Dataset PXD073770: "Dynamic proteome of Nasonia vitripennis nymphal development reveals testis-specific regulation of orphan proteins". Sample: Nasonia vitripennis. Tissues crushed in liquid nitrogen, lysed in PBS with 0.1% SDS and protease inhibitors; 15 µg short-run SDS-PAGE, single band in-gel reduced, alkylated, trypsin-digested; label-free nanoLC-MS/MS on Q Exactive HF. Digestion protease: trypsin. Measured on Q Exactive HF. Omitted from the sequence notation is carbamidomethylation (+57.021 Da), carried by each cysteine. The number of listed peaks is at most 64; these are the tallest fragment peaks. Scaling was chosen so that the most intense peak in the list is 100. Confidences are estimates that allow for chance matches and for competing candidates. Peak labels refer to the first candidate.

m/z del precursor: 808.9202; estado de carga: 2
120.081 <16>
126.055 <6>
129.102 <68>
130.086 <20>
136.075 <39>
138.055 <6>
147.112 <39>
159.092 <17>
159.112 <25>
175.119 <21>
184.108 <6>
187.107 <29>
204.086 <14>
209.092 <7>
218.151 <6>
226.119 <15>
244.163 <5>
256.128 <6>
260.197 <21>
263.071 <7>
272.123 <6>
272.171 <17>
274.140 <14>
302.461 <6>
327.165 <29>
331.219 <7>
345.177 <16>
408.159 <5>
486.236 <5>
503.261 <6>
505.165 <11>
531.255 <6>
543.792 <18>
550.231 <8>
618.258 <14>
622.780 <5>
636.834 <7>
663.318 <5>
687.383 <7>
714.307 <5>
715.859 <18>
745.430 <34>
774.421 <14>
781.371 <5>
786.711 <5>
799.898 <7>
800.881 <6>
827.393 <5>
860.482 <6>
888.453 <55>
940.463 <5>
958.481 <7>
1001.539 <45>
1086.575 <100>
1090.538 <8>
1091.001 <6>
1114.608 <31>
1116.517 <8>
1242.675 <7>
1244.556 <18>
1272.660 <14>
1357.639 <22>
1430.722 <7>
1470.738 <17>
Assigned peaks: y1-H2O+ at 129.102 | y1-NH3+ at 130.086 | y1+ at 147.112 | imm(W) at 159.092 | a2+ at 159.112 | b2+ at 187.107 | b3-H2O+ at 256.128 | y2+ at 260.197 | b3+ at 274.140 | b4-H2O+ at 327.165 | b4+ at 345.177 | a5+ at 503.261 | b5+ at 531.255 | y9++ at 543.792 | b11++ at 622.780 | y10++ at 636.834 | int(PESRDE) at 714.307 | y12++ at 715.859 | y7+ at 860.482 | y9+ at 1086.575 | b11+ at 1244.556 | y10+ at 1272.660 | b12+ at 1357.639 | y12+ at 1430.722 | b13+ at 1470.738
Candidate: SVSAWPESRDEIIK 0.99
Modified residues: none
Chemical formula: C71H113N19O24
Theoretical neutral mass: 1615.8206 Da
Precursor mass error: +3.3 ppm
Explained intensity: 52%
Cleavages seen: 8 of 13
Source protein: Peptidase M20 dimerisation domain-containing protein (A0A7M7HCK2)
Position in protein: 33-46
Measured neutral mass: 1615.826 Da
Residues the ladder does not order: S1-V2, P6-E7, S8-E11